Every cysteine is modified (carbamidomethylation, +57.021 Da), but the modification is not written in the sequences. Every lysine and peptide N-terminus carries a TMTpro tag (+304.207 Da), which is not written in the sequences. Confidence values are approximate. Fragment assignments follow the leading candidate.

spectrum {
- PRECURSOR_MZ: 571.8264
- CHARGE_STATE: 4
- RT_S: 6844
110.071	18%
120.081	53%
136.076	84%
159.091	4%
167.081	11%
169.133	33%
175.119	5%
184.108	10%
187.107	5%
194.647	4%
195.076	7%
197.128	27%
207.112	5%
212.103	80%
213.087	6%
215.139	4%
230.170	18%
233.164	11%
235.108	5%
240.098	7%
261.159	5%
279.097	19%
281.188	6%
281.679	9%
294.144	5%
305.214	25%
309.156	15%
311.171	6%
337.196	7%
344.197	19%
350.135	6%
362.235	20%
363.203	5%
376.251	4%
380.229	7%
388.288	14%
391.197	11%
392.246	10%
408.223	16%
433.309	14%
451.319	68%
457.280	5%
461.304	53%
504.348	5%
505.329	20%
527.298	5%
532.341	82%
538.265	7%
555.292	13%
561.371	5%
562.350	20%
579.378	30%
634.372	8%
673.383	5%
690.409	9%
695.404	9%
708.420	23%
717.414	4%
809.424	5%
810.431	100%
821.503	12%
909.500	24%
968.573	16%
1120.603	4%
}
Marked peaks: 120.081 is immonium F, 136.076 is immonium Y, 169.133 is internal-VP-CO, 184.108 is internal-PN-CO, 197.128 is internal-VP, 207.112 is internal-AY-CO, 212.103 is internal-PN, 233.164 is internal-FL-CO, 235.108 is internal-AY, 261.159 is internal-FL, 279.097 is internal-YD, 281.679 is y2-NH3^2+, 305.214 is intact tag, 309.156 is internal-PNP, 311.171 is internal-VPN, 344.197 is internal-PVF, 350.135 is internal-AYD, 362.235 is b1, 408.223 is internal-VPNP, 433.309 is a2, 451.319 is y1, 457.280 is internal-PVFL, 461.304 is b2, 504.348 is a3, 532.341 is b3, 555.292 is internal-PNPVF, 561.371 is y2-H2O, 562.350 is y2-NH3, 579.378 is y2, 690.409 is y3-H2O, 695.404 is b4, 708.420 is y3, 810.431 is b5, 821.503 is y4, 909.500 is b6, 968.573 is y5, 1120.603 is b8
Assignment: GVAYDVPNPVFLEQK (0.99)
Modified residues: only the fixed ones
Explained intensity: 81%
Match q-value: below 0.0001
Protein's organism: Homo sapiens
Precursor neutral mass: 2283.276 Da

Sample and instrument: Taxonomy: Homo sapiens. The study asks how a gain-of-function mutation in the ubiquitin ligase adaptor KLHL24 causes heart failure. It compares patient-derived induced pluripotent stem cell cardiomyocytes carrying the mutation with gene-repaired isogenic controls by TMT proteomics, and patient left ventricle tissue with control tissue by label-free proteomics. The digesting enzyme was trypsin. Fragmentation was carried out by HCD, with Orbitrap Exploris 480 as the instrument.